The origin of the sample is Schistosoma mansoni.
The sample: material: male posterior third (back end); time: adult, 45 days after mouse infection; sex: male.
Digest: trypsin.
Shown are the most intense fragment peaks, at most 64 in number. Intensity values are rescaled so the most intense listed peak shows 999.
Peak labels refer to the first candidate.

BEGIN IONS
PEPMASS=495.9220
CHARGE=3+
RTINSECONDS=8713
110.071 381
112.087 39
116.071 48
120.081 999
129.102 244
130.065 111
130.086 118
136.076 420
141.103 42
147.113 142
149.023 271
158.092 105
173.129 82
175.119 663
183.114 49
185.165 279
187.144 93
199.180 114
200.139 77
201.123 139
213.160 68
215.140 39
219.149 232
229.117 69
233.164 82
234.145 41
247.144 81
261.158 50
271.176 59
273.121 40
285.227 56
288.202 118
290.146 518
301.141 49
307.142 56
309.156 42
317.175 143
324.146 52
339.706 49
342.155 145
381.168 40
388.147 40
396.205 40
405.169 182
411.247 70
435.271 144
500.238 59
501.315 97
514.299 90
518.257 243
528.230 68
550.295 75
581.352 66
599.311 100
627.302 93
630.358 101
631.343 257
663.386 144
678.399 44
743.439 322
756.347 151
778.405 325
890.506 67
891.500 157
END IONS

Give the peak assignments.
y1 +R (175.119), y2 +D (290.146), y3 +D (405.169), y4 +I (518.257), y5 +L (631.343), b3 +FGH (342.155), b4 +W (528.230), b5 +V (627.302), b6 +E (756.347), y1-NH3 (158.092), y2-NH3 (273.121), y3-NH3 (388.147), b3-H2O (324.146), a4 (500.238), a5 (599.311), int(VL-CO) (185.165), int(VE-CO) (201.123), int(VL) (213.160), int(VE) (229.117), int(GHW) (381.168), H immonium (110.071), R-NH3 immonium (112.087), F immonium (120.081)

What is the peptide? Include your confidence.
FGHWVEVLIDDR
Estimated confidence: 99%

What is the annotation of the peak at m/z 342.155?
Assignment for m/z 342.155: b3, i.e. the first 3 residues (FGH), charge 1+.

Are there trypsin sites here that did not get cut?
There are none.

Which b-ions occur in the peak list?
b3, b4, b5 and b6.

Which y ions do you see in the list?
y1, y2, y3, y4 and y5.